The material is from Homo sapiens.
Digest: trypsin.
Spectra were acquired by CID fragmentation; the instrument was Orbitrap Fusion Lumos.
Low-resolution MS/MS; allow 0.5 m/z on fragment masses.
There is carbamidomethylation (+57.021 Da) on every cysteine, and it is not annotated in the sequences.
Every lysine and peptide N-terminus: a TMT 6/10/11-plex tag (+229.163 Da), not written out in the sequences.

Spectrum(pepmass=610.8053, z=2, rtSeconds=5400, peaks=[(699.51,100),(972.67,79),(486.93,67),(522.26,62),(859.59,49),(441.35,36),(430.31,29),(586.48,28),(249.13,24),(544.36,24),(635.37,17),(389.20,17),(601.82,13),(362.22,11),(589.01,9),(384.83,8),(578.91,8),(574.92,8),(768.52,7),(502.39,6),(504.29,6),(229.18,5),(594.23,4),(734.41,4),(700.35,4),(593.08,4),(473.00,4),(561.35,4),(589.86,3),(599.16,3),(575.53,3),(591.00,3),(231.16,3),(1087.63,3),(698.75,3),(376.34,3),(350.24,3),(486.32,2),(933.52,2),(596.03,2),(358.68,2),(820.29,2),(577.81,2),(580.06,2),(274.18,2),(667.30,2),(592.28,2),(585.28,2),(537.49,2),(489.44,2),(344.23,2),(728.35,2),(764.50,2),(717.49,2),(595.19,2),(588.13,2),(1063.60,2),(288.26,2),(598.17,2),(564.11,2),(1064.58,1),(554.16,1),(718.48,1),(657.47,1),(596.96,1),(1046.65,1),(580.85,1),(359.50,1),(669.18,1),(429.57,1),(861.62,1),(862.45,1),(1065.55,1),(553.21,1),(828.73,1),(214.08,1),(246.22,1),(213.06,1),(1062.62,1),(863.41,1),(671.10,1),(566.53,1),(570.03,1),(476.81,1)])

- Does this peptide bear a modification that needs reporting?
  None.

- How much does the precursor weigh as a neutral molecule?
  With 1.00728 as the proton mass, (m/z − 1.00728) × 2 = 1219.596 Da.

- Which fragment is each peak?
  y2 = 249.13 | y3 = 362.22 | y4 = 522.26 | y5 = 635.37 | y6 = 734.41 | b4 = 586.48 | b5 = 699.51 | b6 = 859.59 | b7 = 972.67 | b8 = 1087.63 | y2-18 = 231.16 | y4-18 = 504.29 | precursor-18^2 = 601.82 | b5 isotope = 700.35

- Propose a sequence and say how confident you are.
  * AGEVICIDD - high, 99%

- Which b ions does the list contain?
  b4, b5, b6, b7 and b8.

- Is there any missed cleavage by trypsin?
  Count: 0.

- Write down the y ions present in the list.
  y2, y3, y4, y5 and y6.

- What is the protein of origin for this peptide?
  Chromodomain-helicase-DNA-binding protein 3 (CHD3, Q12873), residues 1992 to 2000.